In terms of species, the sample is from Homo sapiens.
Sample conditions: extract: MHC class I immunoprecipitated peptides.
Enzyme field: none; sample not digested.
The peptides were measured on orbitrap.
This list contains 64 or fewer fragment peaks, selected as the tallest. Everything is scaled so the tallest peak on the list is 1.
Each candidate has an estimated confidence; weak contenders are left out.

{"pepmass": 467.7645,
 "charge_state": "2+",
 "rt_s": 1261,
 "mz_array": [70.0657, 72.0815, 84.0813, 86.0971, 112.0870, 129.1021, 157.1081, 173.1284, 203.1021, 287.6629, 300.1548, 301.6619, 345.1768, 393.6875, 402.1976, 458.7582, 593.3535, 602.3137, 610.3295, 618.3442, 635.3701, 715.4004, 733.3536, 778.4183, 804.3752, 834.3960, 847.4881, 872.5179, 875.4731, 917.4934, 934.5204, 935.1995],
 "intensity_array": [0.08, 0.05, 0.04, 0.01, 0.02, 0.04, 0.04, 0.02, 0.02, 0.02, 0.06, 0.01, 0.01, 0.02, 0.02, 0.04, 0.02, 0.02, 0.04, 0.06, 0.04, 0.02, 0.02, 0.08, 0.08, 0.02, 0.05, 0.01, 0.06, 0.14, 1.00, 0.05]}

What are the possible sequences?
RPAPGRPPS
Est. probability: 0.99

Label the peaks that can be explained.
203.1021 -> y(2), 300.1548 -> y(3), 610.3295 -> y(6), 778.4183 -> y(8), 635.3701 -> b(6), 618.3442 -> b(6)-NH3, 715.4004 -> b(7)-NH3, 458.7582 -> p-H2O++, 934.5204 -> p, 70.0657 -> immonium P, 112.0870 -> immonium R-NH3

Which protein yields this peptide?
Alpha-1,3-mannosyl-glycoprotein 2-beta-N-acetylglucosaminyltransferase (MGAT1, P26572), residues 31 to 39.

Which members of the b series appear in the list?
b6.

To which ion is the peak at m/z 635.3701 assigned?
m/z 635.3701, ion b(6), the first 6 residues (RPAPGR), charge 1+.

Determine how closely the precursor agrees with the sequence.
The theoretical m/z is 467.7645, which gives an error of 0.0 ppm.